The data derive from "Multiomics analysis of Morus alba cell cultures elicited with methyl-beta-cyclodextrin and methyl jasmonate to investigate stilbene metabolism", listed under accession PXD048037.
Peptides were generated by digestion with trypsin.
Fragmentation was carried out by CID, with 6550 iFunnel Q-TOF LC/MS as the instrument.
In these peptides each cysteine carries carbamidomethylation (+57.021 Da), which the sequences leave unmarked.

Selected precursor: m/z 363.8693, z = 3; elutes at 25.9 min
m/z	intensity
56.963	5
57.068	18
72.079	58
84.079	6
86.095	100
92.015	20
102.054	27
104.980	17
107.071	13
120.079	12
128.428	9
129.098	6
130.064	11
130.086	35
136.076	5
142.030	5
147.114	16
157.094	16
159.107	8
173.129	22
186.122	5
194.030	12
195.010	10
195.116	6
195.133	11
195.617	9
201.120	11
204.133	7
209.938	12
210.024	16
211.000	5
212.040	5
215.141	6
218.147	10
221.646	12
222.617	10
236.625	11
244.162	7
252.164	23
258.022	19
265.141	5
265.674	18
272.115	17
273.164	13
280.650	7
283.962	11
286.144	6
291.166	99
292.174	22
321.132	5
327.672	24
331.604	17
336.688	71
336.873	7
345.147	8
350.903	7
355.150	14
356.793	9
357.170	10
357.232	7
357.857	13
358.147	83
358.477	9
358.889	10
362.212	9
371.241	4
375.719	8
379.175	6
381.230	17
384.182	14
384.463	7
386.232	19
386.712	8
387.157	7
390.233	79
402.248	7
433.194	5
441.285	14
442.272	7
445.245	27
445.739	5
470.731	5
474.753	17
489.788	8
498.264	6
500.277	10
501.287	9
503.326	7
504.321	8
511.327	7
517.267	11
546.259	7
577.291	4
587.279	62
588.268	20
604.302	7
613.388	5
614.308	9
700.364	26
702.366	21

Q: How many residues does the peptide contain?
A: It has 10 residues.

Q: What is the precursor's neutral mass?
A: Using (m/z − 1.00728) × 3, the mass is 1088.586 Da.

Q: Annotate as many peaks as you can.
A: 147.114 is y1 +K, 204.133 is y2 +G, 291.166 is y3 +S, 390.233 is y4 +V, 503.326 is y5 +I, 252.164 is y5^2, 445.245 is y8^2 +RDD, 201.120 is b2 +SL, 236.625 is b4^2 +RD, 587.279 is b5 +D, 700.364 is b6 +I, 130.086 is y1-17, 173.129 is a2, 72.079 is immonium V, 84.079 is immonium K-17, 86.095 is immonium L/I

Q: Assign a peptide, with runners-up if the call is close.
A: SLRDDIVSGK (99%)

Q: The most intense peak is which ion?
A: m/z 86.095 is identified as immonium L/I, representing the immonium ion of leucine or isoleucine.

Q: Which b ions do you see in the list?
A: b2, b4, b5 and b6.